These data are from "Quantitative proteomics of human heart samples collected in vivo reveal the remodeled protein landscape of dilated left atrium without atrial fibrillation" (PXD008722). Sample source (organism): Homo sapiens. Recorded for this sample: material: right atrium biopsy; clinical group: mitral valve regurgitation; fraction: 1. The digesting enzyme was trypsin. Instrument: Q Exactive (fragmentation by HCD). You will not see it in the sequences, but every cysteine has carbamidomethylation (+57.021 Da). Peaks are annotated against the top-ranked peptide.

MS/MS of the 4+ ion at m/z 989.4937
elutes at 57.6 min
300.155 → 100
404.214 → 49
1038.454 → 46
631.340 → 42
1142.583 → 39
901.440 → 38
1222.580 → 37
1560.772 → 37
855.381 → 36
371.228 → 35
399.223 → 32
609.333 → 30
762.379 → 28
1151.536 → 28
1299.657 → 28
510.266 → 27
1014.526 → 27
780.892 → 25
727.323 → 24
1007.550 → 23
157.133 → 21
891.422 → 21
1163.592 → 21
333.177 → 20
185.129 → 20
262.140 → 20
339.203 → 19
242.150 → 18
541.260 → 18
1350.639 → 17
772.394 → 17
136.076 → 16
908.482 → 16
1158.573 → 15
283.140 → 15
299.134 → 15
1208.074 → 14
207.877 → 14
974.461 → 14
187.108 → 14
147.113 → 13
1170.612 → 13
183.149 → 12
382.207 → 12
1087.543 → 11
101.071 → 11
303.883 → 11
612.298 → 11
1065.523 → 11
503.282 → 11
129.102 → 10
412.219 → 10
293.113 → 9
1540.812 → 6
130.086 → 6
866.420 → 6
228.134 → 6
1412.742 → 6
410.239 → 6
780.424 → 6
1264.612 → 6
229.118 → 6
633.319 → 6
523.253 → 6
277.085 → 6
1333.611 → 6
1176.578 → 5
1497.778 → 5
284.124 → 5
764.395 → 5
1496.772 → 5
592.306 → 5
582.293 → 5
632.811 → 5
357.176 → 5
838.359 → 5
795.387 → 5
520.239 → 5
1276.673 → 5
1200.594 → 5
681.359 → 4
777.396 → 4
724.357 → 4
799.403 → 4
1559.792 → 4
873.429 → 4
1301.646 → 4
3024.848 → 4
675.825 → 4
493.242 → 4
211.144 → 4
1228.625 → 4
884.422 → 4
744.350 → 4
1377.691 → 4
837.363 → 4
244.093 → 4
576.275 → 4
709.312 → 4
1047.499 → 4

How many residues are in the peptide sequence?
Its length is 37 residues.

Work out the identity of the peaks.
300.155 b3; 404.214 y4; 1038.454 y10; 631.340 y7; 1222.580 y12; 1560.772 y15; 371.228 a4; 399.223 b4; 609.333 internal PGQVQV; 762.379 y8; 1151.536 y11; 1299.657 b12; 510.266 internal PGQVQ; 780.892 y15²⁺; 1007.550 b10; 157.133 a2; 891.422 y9; 333.177 y3; 185.129 b2; 262.140 y2; 339.203 internal LQP; 242.150 internal LQ; 541.260 internal PSNLE; 1350.639 y13; 136.076 imm(Y); 908.482 b9; 283.140 internal PGQ; 299.134 internal PSN; 1208.074 y23²⁺; 974.461 y10-CH4SO; 147.113 y1; 1170.612 b11; 183.149 internal PL-CO; 382.207 internal VPGQ; 1087.543 y11-CH4SO; 101.071 imm(Q); 612.298 internal PSNLEA; 503.282 y5; 129.102 y1-H2O; 412.219 internal PSNL; 293.113 internal YE; 1540.812 b14; 130.086 y1-NH3; 228.134 internal QV; 1412.742 b13; 410.239 internal PLQA; 780.424 b8; 229.118 internal ID; 277.085 internal M[Oxidation]E; 1333.611 y13-NH3; 1497.778 y15-CH4SO isotope; 1496.772 y15-CH4SO; 357.176 internal NLE; 520.239 internal QVYE; 681.359 b7; 675.825 y13²⁺; 211.144 internal PL; 244.093 internal DQ; 576.275 y11²⁺

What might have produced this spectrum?
AIDVPGQVQVYELQPSNLEADQPLQAIM[Oxidation]EMGAVAADK
Conf.: 0.99
Other possibilities: n/a

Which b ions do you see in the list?
b2, b3, b4, b7, b8, b9, b10, b11, b12, b13 and b14.

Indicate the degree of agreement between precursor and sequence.
A theoretical m/z of 989.4920 puts the error at +1.7 ppm.

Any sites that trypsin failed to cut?
Missed sites: 0.